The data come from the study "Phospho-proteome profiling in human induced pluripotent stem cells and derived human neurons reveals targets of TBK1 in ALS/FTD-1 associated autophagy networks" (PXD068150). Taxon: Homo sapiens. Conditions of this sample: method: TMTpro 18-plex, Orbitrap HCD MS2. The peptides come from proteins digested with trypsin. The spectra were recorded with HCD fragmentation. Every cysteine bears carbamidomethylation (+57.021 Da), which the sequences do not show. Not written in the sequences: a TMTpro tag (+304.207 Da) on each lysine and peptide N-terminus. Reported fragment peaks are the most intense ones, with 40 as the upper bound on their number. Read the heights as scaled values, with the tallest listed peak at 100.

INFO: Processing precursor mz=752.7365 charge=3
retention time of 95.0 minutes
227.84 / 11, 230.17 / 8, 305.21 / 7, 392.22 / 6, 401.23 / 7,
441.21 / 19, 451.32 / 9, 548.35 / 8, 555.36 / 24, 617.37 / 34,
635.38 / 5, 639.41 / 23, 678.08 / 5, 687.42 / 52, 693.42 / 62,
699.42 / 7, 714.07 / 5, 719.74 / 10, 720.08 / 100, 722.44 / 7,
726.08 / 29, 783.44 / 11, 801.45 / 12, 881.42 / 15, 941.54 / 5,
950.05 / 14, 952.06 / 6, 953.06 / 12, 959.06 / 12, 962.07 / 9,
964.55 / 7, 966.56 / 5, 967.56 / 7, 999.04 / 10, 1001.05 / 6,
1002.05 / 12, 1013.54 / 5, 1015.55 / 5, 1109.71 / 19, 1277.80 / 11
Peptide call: SRS(+79.97)PS(+79.97)PAPEKK [98%]
Mods: phosphorylation on S3 and phosphorylation on S5; Molecular formula: C74[13C]21H163N19[15N]6O32P2; Calculated mass: 2255.1898 Da; Precursor mass error: -0.9 ppm; Bonds covered: 4 of 10; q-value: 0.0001; Source protein: Serine/arginine repetitive matrix protein 1 (SRRM1, Q8IYB3); Position in protein: 207-217
Annotation:
451.32 y1+
1109.71 y4+
555.36 y4++
1277.80 y6+
639.41 y6++
548.35 b2+
722.44 y8-H3PO4++
617.37 b3-H3PO4+
881.42 b5-H3PO4+
441.21 b5-H3PO4++
720.08 prec-H3PO4+++
305.21 whole tag